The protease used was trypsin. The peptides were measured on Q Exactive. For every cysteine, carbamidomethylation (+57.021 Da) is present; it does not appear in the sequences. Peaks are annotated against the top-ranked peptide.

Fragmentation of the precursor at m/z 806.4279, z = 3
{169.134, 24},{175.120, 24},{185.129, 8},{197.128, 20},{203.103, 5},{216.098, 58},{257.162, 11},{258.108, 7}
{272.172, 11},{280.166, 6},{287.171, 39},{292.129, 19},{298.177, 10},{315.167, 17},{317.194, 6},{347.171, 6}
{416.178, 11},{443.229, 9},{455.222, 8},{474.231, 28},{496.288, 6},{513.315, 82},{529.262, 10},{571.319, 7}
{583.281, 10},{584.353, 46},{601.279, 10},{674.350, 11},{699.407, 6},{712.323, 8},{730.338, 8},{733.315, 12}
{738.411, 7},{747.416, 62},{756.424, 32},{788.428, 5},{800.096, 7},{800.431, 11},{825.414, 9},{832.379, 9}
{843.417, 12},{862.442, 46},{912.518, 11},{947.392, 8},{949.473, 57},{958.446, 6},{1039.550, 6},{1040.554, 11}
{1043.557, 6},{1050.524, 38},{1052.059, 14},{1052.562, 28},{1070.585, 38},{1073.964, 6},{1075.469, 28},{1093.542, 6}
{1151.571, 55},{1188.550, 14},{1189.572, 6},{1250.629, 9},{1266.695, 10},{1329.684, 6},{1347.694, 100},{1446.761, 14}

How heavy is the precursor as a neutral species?
The neutral mass is 2416.262 Da, from (m/z − 1.00728) × 3.

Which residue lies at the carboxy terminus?
Arginine, R.

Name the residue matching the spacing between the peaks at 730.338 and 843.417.
The gap is 113.079, which matches leucine or isoleucine (L/I), residue mass 113.084.

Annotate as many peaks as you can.
175.12 y1 +R
317.19 y3 +AA
513.32 y5 +PV
257.16 y5²⁺
584.35 y6 +A
747.42 y7 +Y
862.44 y8 +D
949.47 y9 +S
1050.52 y10 +T
1151.57 y11 +T
1250.63 y12 +V
1347.69 y13 +P
674.35 y13²⁺
1446.76 y14 +V
1052.06 y20²⁺
216.10 b3 +SAG
315.17 b4 +V
730.34 b8
843.42 b9 +I
1070.59 b11 +KV
1266.70 b13 +PV
496.29 y5-NH3
1329.68 y13-H2O
455.22 b6-H2O
583.28 b7-H2O
712.32 b8-H2O
825.41 b9-H2O
287.17 a4
800.43 precursor-H2O³⁺
169.13 int VP-CO
197.13 int VP
203.10 int TT
258.11 int QE
280.17 int PVT-H2O
298.18 int PVT
416.18 int GTQE
601.28 int PVTTSD
1052.56 y20²⁺ isotope

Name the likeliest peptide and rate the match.
1) SAGVGTQEIKVPVTTSDYAPVAAR	confident

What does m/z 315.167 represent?
For m/z 315.167, the assignment is b4: the first 4 residues (SAGV), charge 1+.

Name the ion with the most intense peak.
m/z 1347.694 represents y13, namely the last 13 residues (PVTTSDYAPVAAR), charge 1+.